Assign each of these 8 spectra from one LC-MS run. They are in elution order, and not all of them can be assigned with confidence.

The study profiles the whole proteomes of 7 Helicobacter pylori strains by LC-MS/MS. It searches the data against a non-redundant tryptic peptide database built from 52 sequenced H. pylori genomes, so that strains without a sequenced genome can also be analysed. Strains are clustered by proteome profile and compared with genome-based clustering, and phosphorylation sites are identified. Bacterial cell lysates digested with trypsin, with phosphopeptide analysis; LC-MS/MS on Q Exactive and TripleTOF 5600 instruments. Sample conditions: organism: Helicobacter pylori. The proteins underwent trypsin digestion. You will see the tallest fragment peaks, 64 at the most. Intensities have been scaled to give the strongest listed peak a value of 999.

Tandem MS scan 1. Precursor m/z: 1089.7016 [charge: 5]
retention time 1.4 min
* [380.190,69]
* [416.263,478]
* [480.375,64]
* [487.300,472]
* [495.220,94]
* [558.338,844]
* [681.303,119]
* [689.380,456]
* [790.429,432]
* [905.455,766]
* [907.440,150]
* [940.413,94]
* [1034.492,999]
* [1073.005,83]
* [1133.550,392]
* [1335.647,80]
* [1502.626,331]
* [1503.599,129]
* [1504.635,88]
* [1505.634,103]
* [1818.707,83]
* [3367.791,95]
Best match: unassigned
Neutral mass: 5443.472 Da

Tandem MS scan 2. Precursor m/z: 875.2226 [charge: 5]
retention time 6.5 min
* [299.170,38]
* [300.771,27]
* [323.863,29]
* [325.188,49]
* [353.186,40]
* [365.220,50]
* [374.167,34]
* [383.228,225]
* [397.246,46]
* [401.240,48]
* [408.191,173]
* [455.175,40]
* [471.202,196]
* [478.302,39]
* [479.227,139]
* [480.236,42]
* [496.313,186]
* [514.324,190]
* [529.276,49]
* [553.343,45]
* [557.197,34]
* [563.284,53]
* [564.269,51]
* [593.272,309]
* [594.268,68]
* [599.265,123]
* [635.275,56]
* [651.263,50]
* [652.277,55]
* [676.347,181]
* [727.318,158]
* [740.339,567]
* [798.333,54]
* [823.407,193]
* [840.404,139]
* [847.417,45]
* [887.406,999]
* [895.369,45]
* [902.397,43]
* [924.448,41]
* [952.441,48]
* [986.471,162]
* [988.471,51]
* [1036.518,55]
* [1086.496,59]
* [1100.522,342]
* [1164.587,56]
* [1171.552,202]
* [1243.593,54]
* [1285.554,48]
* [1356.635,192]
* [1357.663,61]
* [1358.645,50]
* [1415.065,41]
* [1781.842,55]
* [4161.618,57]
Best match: unassigned
Neutral mass: 4371.077 Da

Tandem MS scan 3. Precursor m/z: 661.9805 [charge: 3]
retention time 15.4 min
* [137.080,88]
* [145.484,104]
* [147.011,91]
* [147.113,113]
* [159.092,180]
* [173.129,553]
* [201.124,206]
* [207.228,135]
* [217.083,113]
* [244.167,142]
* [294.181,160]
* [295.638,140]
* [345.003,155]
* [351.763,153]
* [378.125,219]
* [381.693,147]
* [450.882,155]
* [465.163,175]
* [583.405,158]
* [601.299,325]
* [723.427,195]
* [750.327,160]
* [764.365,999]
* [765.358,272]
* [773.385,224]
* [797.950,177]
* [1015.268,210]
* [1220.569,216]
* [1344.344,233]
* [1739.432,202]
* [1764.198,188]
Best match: unidentified
Neutral mass: 1982.920 Da

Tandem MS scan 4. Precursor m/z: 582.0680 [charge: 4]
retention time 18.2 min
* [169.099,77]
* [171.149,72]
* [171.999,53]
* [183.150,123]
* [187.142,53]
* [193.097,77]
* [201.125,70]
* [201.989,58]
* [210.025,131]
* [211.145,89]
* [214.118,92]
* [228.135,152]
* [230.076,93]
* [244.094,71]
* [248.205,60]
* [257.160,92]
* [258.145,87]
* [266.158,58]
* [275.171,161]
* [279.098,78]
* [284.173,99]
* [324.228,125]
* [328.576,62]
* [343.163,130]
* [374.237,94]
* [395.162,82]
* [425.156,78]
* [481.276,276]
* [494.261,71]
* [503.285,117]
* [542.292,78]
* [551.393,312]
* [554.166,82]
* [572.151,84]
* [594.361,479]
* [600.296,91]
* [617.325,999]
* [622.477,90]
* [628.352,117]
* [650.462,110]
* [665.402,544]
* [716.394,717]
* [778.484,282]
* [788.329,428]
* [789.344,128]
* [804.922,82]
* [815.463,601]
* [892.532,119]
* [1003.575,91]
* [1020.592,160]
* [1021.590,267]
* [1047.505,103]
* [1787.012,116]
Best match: no confident match
Neutral mass: 2324.243 Da

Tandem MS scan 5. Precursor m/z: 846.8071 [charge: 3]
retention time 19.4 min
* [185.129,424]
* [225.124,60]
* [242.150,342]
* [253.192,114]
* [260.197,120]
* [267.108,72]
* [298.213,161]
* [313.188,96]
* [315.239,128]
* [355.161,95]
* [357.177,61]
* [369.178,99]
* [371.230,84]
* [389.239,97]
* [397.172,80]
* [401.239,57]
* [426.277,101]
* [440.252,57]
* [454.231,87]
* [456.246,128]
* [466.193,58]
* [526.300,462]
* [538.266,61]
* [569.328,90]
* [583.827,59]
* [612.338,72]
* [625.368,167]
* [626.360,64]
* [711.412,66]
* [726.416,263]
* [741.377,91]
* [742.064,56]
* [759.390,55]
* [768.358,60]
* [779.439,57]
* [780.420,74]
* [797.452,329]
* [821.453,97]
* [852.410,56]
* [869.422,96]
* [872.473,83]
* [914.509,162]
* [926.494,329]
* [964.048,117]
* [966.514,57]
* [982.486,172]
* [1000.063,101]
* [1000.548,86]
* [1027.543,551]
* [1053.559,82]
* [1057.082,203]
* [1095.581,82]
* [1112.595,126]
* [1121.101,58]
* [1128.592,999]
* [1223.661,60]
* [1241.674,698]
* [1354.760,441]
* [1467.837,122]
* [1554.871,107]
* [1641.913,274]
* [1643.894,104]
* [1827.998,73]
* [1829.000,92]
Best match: IALQNAVSVSSLLLTTEATVHEIK at M+1
Confidence: 90%
Molecular formula: C112H193N29O37
Theoretical neutral mass: 2536.4112 Da
Matched intensity: 71%
Neutral mass: 2537.399 Da (M+1 peak)
Peak labels: 185.13: b2, 242.15: internal LQ, 260.20: y2, 267.11: internal HE, 298.21: b3, 313.19: y5 2+, 371.23: y3-H2O, 389.24: y3, 401.24: internal SSLL, 526.30: y4, 612.34: y11-H2O 2+, 625.37: y5, 726.42: y6, 779.44: b8-H2O, 780.42: b8-NH3, 797.45: b8, 821.45: y15 2+, 914.51: y17 2+, 926.49: y8, 964.05: y18 2+, 1027.54: y9, 1053.56: b11-NH3, 1128.59: y10, 1223.66: y11-H2O, 1241.67: y11, 1354.76: y12, 1467.84: y13, 1554.87: y14, 1641.91: y15, 1828.00: y17, 1829.00: y17 M+1

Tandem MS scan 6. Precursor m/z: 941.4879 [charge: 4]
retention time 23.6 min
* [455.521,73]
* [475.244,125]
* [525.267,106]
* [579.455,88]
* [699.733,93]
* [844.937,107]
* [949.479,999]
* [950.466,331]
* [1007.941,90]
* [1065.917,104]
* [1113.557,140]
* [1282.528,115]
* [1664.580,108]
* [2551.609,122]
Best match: LILPSM[Oxidation]IEHNQGTIINLGSIAGTYPYPGGNVYGASK at M+1
Confidence: 50%
Runners-up: LILPSM[Oxidation]IEHDQGTIINLGSIAGTYPYPGGNVYGASK [10%]
The evidence is split between these peptides.
Neutral mass: 3761.922 Da (M+1 peak)
Peak labels for the leading candidate: 475.24: y10 2+, 525.27: y5, 949.48: y10, 950.47: y28 3+

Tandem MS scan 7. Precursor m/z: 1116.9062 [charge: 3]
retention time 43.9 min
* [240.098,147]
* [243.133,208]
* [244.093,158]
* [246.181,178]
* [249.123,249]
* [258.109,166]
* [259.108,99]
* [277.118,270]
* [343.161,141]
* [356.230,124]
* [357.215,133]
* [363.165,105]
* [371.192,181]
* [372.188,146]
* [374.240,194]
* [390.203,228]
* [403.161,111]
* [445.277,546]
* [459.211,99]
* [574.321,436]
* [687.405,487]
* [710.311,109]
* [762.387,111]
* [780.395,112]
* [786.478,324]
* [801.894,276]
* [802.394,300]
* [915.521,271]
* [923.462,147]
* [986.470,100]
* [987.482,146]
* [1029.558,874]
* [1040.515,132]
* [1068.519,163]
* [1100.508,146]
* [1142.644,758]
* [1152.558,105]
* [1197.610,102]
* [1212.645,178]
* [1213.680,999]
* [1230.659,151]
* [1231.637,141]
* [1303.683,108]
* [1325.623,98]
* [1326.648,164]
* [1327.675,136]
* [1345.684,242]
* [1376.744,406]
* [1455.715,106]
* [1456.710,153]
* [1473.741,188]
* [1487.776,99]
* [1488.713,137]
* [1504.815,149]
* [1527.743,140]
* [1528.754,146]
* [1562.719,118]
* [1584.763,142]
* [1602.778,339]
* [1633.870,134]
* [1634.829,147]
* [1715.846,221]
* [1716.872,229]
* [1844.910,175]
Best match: no peptide assigned
Neutral mass: 3347.697 Da

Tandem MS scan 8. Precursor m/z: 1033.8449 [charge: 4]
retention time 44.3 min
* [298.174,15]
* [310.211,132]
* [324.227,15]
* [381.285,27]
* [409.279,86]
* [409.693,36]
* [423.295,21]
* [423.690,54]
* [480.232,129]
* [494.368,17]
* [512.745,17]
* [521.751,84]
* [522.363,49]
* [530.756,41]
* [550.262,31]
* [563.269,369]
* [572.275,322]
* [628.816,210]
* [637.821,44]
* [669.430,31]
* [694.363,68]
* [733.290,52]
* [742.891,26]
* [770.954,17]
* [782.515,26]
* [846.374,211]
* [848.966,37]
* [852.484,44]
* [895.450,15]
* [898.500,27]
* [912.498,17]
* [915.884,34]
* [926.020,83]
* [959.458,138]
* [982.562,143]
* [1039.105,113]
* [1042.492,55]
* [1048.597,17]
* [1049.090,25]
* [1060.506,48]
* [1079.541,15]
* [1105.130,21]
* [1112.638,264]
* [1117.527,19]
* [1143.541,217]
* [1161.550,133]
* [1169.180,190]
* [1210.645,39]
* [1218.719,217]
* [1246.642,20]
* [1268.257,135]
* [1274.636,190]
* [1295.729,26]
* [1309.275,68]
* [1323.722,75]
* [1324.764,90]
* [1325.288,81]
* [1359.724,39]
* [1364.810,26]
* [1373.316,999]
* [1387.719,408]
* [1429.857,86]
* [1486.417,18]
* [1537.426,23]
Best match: [Acetyl]-M[Oxidation]GQTKEIITTLLPLVVLFLIFYFLIVRPQRQQQK
Confidence: 85%
Molecular formula: C196H319N47O48S
Theoretical neutral mass: 4131.3686 Da
Matched intensity: 43%
Neutral mass: 4131.350 Da
Peak labels: 310.21: internal PLV, 324.23: internal LLP, 409.28: internal PLVV, 423.30: internal LPLV, 522.36: internal PLVVL, 669.43: internal PLVVLF, 770.95: y12 2+, 852.48: y13 2+, 912.50: y7, 915.88: y22 3+, 926.02: y14 2+, 982.56: y15 2+, 1039.11: y16 2+, 1112.64: y17 2+, 1169.18: y18 2+, 1218.72: y19 2+, 1268.26: y20 2+, 1364.81: y22-NH3 2+, 1373.32: y22 2+, 1429.86: y23 2+